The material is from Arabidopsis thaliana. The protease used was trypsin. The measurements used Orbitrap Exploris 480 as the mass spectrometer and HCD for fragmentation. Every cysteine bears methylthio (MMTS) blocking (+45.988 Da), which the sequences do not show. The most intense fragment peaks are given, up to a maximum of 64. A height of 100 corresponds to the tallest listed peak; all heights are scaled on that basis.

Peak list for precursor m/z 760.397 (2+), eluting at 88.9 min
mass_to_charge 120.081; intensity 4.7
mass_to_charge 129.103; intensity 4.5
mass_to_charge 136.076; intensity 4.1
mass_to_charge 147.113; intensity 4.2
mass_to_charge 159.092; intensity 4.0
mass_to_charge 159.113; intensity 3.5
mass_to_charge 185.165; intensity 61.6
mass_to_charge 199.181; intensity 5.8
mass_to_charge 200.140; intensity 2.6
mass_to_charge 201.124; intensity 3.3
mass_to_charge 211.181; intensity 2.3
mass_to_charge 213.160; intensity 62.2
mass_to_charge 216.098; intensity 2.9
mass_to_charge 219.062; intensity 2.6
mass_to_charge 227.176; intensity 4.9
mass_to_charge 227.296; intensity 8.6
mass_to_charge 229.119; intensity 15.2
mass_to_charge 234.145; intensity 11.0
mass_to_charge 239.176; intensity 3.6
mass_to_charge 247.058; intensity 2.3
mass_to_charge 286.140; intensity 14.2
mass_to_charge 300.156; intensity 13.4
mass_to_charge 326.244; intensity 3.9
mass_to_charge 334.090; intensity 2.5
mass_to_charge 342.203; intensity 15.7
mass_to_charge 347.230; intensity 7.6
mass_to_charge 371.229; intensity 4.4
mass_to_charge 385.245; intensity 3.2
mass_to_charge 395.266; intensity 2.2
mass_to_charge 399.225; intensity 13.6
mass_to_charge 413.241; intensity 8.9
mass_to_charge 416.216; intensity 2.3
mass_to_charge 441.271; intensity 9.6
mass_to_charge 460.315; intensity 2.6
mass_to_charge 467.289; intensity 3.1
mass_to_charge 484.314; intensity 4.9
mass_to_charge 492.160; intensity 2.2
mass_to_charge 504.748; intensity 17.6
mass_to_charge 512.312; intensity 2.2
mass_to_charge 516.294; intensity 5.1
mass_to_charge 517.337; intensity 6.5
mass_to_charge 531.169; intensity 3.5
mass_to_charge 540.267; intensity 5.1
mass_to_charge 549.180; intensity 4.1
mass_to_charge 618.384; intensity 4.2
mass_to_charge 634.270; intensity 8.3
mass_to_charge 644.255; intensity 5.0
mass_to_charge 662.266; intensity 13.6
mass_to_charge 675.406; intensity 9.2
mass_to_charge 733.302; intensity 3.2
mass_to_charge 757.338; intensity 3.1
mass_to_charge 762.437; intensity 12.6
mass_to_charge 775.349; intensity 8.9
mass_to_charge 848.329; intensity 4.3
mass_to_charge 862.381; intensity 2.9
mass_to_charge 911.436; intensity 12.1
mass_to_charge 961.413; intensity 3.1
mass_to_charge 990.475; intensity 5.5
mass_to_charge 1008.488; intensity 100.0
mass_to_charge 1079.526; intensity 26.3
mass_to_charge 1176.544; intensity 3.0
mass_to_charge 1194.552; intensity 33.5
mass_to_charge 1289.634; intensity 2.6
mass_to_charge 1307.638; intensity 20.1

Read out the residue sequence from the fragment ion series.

The precursor is at m/z 760.397, its charge is 2+, and its neutral mass is 1518.779 Da.

The y-ion series, read from the C-terminus, with a start of 19.018 (water plus a proton):
y1 147.113: +128.095 = K
y2 234.145: +87.032 = S
y3 347.230: +113.085 = L/I
y4 460.315: +113.085 = L/I
y5 517.337: +57.022 = G
y6 618.384: +101.047 = T
y7 675.406: +57.022 = G
y8 762.437: +87.031 = S
y9 911.436: +148.999 = C(+45.99)
y10 1008.488: +97.052 = P
y11 1079.526: +71.038 = A
y12 1194.552: +115.026 = D
y13 1307.638: +113.086 = L/I
Subtracting the last y ion from MH+: 212.15 = a gap consistent with L/I + V

b fragments, read from the N-terminus, starting with one proton (1.007):
b2 213.160: +212.153 = a gap consistent with L/I + V
b3 326.244: +113.084 = L/I
b4 441.271: +115.027 = D
b5 512.312: +71.041 = A

These steps get as far as {212.153}LDAPCSGTGLLSK, leaving the gaps open. Mass does not tell L from I, so L stands for either.

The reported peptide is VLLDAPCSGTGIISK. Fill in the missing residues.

- VL: calculated 212.152, observed 212.153
The peptide's calculated mass is 1518.779 Da.

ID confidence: 99%
Labelled peaks: 129.10 = y1-H2O; 147.11 = y1; 185.17 = a2; 199.18 = internal LL-CO; 201.12 = internal IS; 213.16 = b2; 216.10 = internal GTG; 219.06 = internal PC-CO; 227.18 = internal LL; 229.12 = internal LD; 234.15 = y2; 247.06 = internal PC; 300.16 = internal LDA; 326.24 = b3; 334.09 = internal PCS; 342.20 = internal LLD; 347.23 = y3; 371.23 = internal GIIS; 385.25 = internal TGII; 413.24 = internal LLDA; 441.27 = b4; 460.32 = y4; 484.31 = a5; 492.16 = internal PCSGT; 504.75 = y10^2+; 512.31 = b5; 517.34 = y5; 540.27 = y11^2+; 549.18 = internal PCSGTG; 618.38 = y6; 675.41 = y7; 762.44 = y8; 911.44 = y9; 990.48 = y10-H2O; 1008.49 = y10; 1079.53 = y11; 1176.54 = y12-H2O; 1194.55 = y12; 1289.63 = y13-H2O; 1307.64 = y13